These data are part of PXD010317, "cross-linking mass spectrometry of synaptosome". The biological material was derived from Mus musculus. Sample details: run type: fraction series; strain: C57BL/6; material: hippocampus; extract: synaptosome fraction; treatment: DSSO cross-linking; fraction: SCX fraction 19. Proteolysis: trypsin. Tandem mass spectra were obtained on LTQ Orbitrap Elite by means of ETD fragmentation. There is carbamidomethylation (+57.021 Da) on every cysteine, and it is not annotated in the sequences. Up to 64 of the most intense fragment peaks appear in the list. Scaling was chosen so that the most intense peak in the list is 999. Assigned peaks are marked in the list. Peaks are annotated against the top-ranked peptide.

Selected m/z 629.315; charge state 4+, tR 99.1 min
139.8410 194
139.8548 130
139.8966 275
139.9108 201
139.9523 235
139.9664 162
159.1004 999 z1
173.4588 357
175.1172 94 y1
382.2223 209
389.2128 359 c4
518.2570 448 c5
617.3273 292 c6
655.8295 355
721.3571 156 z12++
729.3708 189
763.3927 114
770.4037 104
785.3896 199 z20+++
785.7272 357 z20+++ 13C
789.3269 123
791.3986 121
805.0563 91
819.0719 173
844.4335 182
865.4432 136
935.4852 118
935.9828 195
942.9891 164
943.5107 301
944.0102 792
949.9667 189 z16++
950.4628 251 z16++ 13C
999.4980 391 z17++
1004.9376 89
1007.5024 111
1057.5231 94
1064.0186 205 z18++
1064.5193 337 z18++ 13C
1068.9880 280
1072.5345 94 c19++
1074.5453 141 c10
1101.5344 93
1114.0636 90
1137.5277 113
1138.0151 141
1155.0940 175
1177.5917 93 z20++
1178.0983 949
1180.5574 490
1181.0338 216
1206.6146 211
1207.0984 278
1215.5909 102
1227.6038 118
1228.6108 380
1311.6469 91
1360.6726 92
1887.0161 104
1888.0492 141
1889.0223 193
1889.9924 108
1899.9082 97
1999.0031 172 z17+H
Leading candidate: SGQVEVNITEFPYTPTPEHGRR, 90%
Elemental formula: C110H168N32O36
Monoisotopic mass: 2513.2299 Da
Matched intensity: 33%
Cleavages seen: 7 of 21
From protein: Nectin-1 (Nectin1, Q9JKF6)
Residues: 326-347
Neutral mass: 2513.231 Da
Residues whose order the peaks leave open: S1-G2, Q3-V4, N7-E10, F11-H19, G20-R21